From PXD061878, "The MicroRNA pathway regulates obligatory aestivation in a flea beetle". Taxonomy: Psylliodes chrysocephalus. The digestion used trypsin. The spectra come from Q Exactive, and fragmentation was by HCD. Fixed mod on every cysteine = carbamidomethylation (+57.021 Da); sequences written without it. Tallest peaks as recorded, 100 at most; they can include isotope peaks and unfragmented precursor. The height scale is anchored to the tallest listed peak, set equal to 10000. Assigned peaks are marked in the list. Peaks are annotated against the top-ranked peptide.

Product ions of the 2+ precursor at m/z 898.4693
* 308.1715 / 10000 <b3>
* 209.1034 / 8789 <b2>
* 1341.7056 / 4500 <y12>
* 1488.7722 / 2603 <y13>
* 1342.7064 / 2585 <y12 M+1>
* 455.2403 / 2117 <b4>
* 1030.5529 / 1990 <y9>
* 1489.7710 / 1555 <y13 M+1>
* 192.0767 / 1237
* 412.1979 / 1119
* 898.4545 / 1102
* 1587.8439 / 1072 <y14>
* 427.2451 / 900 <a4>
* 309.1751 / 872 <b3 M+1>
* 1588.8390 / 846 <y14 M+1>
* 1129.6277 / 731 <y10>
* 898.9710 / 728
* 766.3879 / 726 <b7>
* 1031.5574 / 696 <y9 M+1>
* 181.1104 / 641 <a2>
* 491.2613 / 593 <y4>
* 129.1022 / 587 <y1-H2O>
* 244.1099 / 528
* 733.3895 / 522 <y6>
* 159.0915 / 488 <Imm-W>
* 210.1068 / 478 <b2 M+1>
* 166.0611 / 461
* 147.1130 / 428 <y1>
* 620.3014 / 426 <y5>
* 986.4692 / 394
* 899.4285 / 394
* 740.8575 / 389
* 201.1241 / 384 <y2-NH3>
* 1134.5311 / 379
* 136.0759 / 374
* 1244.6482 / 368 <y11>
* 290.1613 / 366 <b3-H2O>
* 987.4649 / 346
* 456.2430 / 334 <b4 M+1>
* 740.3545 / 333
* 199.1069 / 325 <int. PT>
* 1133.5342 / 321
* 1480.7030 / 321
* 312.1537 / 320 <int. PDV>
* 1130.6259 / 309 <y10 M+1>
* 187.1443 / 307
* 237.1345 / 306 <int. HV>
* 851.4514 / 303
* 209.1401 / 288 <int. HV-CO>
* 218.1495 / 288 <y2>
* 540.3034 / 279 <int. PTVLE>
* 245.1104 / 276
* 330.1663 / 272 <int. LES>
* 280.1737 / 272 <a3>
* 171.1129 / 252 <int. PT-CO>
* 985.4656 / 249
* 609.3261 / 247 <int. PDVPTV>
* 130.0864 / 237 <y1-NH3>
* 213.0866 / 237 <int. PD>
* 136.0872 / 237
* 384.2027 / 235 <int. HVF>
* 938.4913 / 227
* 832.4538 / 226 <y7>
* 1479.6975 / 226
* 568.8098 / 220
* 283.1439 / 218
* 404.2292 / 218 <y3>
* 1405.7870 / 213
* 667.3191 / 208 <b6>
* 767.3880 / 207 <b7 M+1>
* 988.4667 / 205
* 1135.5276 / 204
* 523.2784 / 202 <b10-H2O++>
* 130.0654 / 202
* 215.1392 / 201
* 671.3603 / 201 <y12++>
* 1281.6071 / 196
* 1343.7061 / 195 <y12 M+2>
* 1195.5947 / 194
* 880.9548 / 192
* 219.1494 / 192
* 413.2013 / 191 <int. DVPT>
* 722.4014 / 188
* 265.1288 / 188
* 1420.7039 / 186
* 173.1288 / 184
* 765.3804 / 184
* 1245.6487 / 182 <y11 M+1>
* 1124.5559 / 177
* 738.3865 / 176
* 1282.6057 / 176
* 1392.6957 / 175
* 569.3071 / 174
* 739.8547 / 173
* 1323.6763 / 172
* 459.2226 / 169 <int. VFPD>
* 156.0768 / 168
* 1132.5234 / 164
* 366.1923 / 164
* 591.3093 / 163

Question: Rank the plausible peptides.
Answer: AHVFPDVPTVLESWAK (99%)

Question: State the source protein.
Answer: Enolase-phosphatase E1 (PSYICH_LOCUS10819, A0A9P0GIT0), residues 110 to 125.